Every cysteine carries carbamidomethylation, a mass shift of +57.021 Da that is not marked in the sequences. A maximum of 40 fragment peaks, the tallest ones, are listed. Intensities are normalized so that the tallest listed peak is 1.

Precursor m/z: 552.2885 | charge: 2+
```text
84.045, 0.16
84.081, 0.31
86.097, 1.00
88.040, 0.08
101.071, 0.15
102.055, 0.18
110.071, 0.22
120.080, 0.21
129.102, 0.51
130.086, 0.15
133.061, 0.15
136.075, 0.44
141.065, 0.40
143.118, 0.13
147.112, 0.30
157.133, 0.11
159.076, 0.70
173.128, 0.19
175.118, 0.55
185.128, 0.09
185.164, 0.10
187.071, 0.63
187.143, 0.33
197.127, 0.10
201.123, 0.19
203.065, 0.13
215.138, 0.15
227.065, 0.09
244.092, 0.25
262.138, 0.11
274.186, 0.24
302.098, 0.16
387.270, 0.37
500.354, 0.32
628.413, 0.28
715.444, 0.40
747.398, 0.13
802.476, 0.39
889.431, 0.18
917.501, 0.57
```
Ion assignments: 175.118 is y1 +R, 274.186 is y2 +V, 387.270 is y3 +I, 500.354 is y4 +I, 628.413 is y5 +Q, 715.444 is y6 +S, 802.476 is y7 +S, 917.501 is y8 +D, 187.071 is b2 +GE, 302.098 is b3 +D, 159.076 is a2, 203.065 is int DS, 84.045 is imm(E-H2O), 86.097 is imm(L/I), 88.040 is imm(D), 101.071 is imm(Q), 102.055 is imm(E)
Shortlist:
#1 GEDSSQIIVR (near certain)
Modified residues: none; Calculated mass: 1102.5619 Da; Matched intensity: 57%; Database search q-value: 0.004; Precursor neutral mass: 1102.562 Da; Specificity: one end was not made by the enzyme

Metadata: Digest: trypsin. Instrument = Q Exactive Plus; fragmentation = HCD.